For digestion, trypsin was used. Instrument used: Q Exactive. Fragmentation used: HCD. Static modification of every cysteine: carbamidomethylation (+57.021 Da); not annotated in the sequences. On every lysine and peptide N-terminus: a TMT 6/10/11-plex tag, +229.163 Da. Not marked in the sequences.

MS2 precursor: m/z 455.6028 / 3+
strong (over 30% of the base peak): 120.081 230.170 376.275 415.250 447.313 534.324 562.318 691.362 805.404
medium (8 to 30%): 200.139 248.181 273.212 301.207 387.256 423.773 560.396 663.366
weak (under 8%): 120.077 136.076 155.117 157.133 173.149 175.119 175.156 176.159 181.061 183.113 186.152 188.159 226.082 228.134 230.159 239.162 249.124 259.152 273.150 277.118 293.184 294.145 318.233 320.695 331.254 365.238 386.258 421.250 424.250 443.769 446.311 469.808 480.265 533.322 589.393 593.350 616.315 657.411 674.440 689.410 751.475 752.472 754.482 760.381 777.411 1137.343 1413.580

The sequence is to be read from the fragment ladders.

The precursor ion (m/z 455.6028, charge 3+) has a neutral mass of 1363.787 Da.

y series, reading in from the C-terminus, initial value water plus a proton (19.018):
y1 376.275: +357.257 = K(+229.16)
y2 447.313: +71.038 = A
y3 560.396: +113.083 = L/I
y4 674.440: +114.044 = N
From the end of the y ladder to the whole peptide (MH+): 690.35 = a gap that this step does not resolve

From a start of one proton (1.007), the b ions read from the N-terminal end:
b1 301.207: +300.200 = A with the terminal +229.16
b2 415.250: +114.043 = N
b3 562.318: +147.068 = F
b4 691.362: +129.044 = E
b5 805.404: +114.042 = N
Step from the final b ion to the whole peptide (MH+ - H2O): 541.38 = a gap that this step does not resolve

The matching sequence is ANFENLAK, which has a calculated mass of 1363.787 Da. The ladders do not distinguish L from I.

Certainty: 99%
Labelled peaks:
376.275: y1
447.313: y2
560.396: y3
674.440: y4
301.207: b1
415.250: b2
562.318: b3
691.362: b4
805.404: b5
657.411: y4-NH3
273.212: a1
387.256: a2
534.324: a3
663.366: a4
777.411: a5
200.139: int. NL-CO
228.134: int. NL
249.124: int. FE-CO
277.118: int. FE
120.081: immonium F
230.170: cleaved tag